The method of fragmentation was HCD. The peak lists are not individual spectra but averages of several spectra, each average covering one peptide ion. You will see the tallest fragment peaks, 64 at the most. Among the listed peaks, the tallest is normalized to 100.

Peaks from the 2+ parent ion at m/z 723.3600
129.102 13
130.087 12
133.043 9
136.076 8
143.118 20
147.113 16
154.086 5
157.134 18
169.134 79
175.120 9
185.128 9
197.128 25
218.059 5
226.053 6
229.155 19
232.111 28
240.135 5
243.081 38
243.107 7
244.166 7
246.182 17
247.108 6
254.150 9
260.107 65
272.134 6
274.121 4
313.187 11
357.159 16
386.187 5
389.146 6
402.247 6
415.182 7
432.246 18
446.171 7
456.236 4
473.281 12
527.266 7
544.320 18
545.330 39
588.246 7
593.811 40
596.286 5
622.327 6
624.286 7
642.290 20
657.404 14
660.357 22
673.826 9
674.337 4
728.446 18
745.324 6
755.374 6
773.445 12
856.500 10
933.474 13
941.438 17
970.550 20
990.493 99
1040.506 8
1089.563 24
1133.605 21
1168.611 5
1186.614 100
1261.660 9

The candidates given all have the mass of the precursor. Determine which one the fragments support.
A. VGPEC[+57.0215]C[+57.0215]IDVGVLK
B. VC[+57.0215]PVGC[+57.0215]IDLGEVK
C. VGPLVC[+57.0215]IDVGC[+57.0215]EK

Answer: B, VC[+57.0215]PVGC[+57.0215]IDLGEVK. Matches (b and y ions) = 3 for A, 14 for B and 3 for C.

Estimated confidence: very high, 99%
Matched peaks:
* 147.11 = y1
* 246.18 = y2
* 432.25 = y4
* 545.33 = y5
* 660.36 = y6
* 773.45 = y7
* 933.47 = y8
* 990.49 = y9
* 1089.56 = y10
* 1186.61 = y11
* 593.81 = y11²⁺
* 673.83 = y12²⁺
* 260.11 = b2
* 357.16 = b3
* 129.10 = y1-H2O
* 130.09 = y1-NH3
* 229.16 = y2-NH3
* 1168.61 = y11-H2O
* 232.11 = a2
* 169.13 = internal PV-CO
* 197.13 = internal PV
* 218.06 = internal GC[+57.0215]
* 254.15 = internal PVG
* 274.12 = internal C[+57.0215]I
* 389.15 = internal C[+57.0215]ID
* 415.18 = internal DLGE
* 446.17 = internal GC[+57.0215]ID
* 527.27 = internal PVGC[+57.0215]I
* 642.29 = internal PVGC[+57.0215]ID
* 133.04 = Imm-C(cam)
* 674.34 = y12²⁺+i